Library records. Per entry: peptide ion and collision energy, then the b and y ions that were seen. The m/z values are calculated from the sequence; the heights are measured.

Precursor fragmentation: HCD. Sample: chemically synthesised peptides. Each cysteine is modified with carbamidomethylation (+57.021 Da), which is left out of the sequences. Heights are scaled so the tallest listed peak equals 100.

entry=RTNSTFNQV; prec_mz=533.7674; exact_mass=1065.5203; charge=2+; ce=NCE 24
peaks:
118.086	7 "y(1)"
246.145	17 "y(2)"
258.156	3 "b(2)"
280.643	3 "b(5)^2"
354.177	5 "b(6)^2"
360.188	11 "y(3)"
372.199	9 "b(3)"
411.199	34 "b(7)^2"
459.231	12 "b(4)"
475.228	80 "b(8)^2"
507.256	4 "y(4)"
560.279	54 "b(5)"
608.304	1 "y(5)"
707.347	100 "b(6)"
821.390	71 "b(7)"
949.449	31 "b(8)"
END

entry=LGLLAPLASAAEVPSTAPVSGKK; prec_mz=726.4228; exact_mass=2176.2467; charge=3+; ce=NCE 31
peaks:
147.113	10 "y(1)"
171.113	16 "b(2)"
275.208	1 "y(2)"
284.197	79 "b(3)"
308.195	3 "y(6)^2"
332.229	3 "y(3)"
397.281	12 "b(4)"
419.261	10 "y(4)"
468.318	19 "b(5)"
486.280	42 "y(10)^2"
535.814	4 "y(11)^2"
565.371	2 "b(6)"
615.382	34 "y(6)"
635.854	2 "y(13)^2"
671.372	2 "y(14)^2"
686.420	8 "y(7)"
714.888	3 "y(15)^2"
749.492	2 "b(8)"
750.407	6 "y(16)^2"
787.467	12 "y(8)"
855.475	66 "y(18)^2"
874.499	10 "y(9)"
890.994	28 "y(19)^2"
947.536	11 "y(20)^2"
971.552	100 "y(10)"
978.598	3 "b(11)"
1032.589	6 "y(22)^2"
1070.620	14 "y(11)"
1107.641	6 "b(12)"
1199.663	10 "y(12)"
1270.700	11 "y(13)"
1341.737	5 "y(14)"
1428.769	6 "y(15)"
1499.806	3 "y(16)"
END

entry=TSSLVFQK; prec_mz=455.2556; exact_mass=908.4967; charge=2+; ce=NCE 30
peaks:
147.113	49 "y(1)"
189.087	49 "b(2)"
275.171	21 "y(2)"
389.203	7 "b(4)"
422.240	69 "y(3)"
488.271	5 "b(5)"
521.308	54 "y(4)"
634.392	28 "y(5)"
721.424	100 "y(6)"
808.456	27 "y(7)"
END